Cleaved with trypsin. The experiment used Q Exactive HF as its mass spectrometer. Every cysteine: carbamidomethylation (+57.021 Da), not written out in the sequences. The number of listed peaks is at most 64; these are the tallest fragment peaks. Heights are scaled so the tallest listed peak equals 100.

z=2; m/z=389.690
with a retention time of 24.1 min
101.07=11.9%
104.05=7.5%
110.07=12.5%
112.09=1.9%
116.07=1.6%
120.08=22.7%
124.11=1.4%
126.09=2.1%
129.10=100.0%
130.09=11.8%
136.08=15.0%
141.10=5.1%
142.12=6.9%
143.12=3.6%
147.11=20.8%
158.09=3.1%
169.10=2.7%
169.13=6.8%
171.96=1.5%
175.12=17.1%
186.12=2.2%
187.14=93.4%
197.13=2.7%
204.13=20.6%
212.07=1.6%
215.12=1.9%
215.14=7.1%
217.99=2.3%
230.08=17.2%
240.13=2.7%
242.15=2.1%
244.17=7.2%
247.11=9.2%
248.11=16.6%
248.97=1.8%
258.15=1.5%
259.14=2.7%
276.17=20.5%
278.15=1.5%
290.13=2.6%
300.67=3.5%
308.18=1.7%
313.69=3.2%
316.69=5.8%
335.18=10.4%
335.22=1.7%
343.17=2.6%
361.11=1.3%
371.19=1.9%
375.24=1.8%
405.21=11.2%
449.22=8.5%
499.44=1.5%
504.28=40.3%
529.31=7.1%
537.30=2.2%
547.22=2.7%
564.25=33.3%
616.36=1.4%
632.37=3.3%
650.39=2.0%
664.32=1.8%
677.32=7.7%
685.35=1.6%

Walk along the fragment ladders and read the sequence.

Precursor m/z 389.690, charge 2+, neutral mass 777.365 Da.

The y series goes from the C-terminus, and its starting value is water plus a proton (19.018):
y1 147.11: +128.09 = K
y2 204.13: +57.02 = G
y3 335.18: +131.05 = M
y4 449.22: +114.04 = N
y5 564.25: +115.03 = D
y6 677.32: +113.07 = L/I
From: last y ion; to: whole peptide (MH+); difference: 101.05 = T

Calculated mass 777.369 Da; matched peptide TIDNMGK. Caveat: nothing in these steps tells L from I.

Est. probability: 0.90
What each peak is:
m/z 104.05: Imm-M
m/z 129.10: y1-H2O
m/z 130.09: y1-NH3
m/z 147.11: y1
m/z 186.12: y2-H2O
m/z 187.14: a2
m/z 197.13: b2-H2O
m/z 204.13: y2
m/z 215.14: b2
m/z 335.18: y3
m/z 449.22: y4
m/z 547.22: y5-NH3
m/z 564.25: y5
m/z 677.32: y6